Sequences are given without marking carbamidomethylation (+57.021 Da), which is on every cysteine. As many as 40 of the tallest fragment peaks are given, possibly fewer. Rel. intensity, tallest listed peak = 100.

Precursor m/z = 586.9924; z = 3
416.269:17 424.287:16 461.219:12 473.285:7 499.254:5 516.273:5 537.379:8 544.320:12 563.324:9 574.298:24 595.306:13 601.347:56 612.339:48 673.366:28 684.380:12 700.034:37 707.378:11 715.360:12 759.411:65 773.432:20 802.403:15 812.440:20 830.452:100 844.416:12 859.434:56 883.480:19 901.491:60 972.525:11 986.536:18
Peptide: KDPGTIFVAGATGQAGIR
Probability correct: 0.99
Could also be: none
Formula: C77H127N23O24
Backbone bonds with an ion: 9 of 17
Precursor neutral mass: 1757.955 Da
Order taken from the database: K1-T5, A11-T12, A15-R18
Peak annotations: {"y4": 416.269, "y5": 544.320, "y6": 601.347, "y8": 773.432, "y9": 830.452, "y10": 901.491, "b5": 499.254, "b6": 612.339, "b7": 759.411, "b10": 986.536, "y7-H2O": 684.380, "y9-H2O": 812.440, "y10-H2O": 883.480, "b6-NH3": 595.306}

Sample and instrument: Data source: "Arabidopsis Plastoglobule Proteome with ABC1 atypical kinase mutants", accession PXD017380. The sample material stems from Arabidopsis thaliana. Recorded for this sample: strain: Col-0; time: 2.5 weeks growth; medium: soil, 16 hour photoperiod. Protease used: trypsin. Instrument of acquisition: Q Exactive.